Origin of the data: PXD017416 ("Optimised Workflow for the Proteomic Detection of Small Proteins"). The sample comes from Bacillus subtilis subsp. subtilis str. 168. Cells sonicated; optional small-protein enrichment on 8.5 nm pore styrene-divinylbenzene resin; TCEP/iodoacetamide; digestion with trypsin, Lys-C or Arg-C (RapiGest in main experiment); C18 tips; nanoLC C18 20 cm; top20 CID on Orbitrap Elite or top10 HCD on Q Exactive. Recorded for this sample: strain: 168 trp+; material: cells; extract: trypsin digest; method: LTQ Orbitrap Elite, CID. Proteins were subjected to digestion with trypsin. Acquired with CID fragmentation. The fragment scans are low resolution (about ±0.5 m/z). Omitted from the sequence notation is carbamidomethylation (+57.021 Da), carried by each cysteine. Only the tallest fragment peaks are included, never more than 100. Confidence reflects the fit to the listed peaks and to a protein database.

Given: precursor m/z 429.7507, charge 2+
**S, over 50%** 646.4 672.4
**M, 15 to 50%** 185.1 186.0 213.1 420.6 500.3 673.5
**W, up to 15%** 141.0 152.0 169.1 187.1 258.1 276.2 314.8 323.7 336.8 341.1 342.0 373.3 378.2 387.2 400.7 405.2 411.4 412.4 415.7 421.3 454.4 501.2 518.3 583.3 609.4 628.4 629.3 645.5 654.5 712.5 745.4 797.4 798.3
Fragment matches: 646.4 (y5), 185.1 (a2), 213.1 (b2), 500.3 (y4-H2O), 420.6 (precursor-H2O^2+), 518.3 (y4), 341.1 (b3), 628.4 (y5-H2O), 745.4 (y6), 323.7 (y5^2+), 583.3 (b5), 276.2 (y2), 405.2 (y3), 314.8 (y5-H2O^2+), 712.5 (b6)
Proposed peptide: LVQLEEK 0.99
Modifications: none
Molecular formula: C38H67N9O13
Calculated monoisotopic mass: 857.4858 Da
Explained intensity: 61%
Backbone bonds with an ion: 6 of 6
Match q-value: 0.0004
Species: Bacillus subtilis
Neutral mass: 857.487 Da
Order not shown by the fragments: none